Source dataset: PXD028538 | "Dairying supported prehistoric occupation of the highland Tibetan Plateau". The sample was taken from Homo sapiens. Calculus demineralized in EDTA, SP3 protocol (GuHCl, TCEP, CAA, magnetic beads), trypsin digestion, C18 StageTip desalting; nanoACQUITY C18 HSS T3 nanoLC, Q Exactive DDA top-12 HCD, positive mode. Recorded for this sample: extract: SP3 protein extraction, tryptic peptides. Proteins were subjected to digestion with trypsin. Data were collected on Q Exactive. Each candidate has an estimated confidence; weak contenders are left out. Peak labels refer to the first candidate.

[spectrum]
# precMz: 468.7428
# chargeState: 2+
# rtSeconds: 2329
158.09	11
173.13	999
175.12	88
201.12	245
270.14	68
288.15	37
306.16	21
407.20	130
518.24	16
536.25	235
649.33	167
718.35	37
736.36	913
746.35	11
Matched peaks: [(173.13, "a2"), (736.36, "y6"), (201.12, "b2"), (536.25, "y4"), (649.33, "y5"), (407.20, "y3"), (175.12, "y1"), (270.14, "b3-H2O"), (288.15, "b3"), (718.35, "y6-H2O"), (306.16, "y2"), (518.24, "y4-H2O"), (158.09, "y1-NH3")]
Top candidate: SLSLETMR 99%
Formula: C38H69N11O14S | Calculated mass: 935.4746 Da | Explained intensity: 100% | From protein: Ameloblastin (AMBN, Q9NP70) | Location: 41-48 | Order not shown by the fragments: S1-L2